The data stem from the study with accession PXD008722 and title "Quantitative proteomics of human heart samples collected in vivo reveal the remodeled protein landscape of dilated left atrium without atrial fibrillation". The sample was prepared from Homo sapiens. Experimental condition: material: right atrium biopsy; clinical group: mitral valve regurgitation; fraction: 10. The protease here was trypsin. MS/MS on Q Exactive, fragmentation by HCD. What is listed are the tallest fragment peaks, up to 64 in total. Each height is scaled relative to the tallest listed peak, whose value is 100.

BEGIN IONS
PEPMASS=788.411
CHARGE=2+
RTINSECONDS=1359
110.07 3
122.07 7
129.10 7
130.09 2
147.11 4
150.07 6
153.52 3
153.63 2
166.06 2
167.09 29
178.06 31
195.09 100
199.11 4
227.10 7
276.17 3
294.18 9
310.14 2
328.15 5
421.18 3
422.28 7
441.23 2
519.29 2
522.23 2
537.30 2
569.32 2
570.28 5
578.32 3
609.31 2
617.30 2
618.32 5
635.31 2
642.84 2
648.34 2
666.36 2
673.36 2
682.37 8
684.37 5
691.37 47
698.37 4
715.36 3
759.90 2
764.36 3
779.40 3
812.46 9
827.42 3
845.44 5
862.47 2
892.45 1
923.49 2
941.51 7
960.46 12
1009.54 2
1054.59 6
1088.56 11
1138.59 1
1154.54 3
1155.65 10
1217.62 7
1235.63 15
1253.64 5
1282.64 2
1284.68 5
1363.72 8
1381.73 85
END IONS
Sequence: GHPETLEKFDKFK (secure, 99%)
Modified residues: none | Elemental formula: C73H110N18O21 | Theoretical neutral mass: 1574.8093 Da | Intensity explained: 77% | Cleavages seen: 12 of 12 | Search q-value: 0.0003 | Observed mass: 1574.807 Da | Order not shown by the fragments: none
Explained peaks:
immonium H: 110.07
y1-18: 129.10
y1-17: 130.09
y1: 147.11
a2: 167.09
b2: 195.09
internal PE-28: 199.11
internal PE: 227.10
y2-18: 276.17
y2: 294.18
internal PET-18: 310.14
internal PET: 328.15
b4: 421.18
y3: 422.28
internal PETL: 441.23
y4-18: 519.29
b5: 522.23
y4: 537.30
y9-18(2+): 569.32
internal PETLE: 570.28
y9(2+): 578.32
b6-18: 617.30
b6: 635.31
y10(2+): 642.84
y5-18: 666.36
y11-18(2+): 682.37
y5: 684.37
y11(2+): 691.37
internal PETLEK: 698.37
b12(2+): 715.36
y12(2+): 759.90
b7: 764.36
precursor-18(2+): 779.40
y6: 812.46
b8: 892.45
y7-18: 923.49
y7: 941.51
y8: 1054.59
b10: 1154.54
y9: 1155.65
b11: 1282.64
y10: 1284.68
y11-18: 1363.72
y11: 1381.73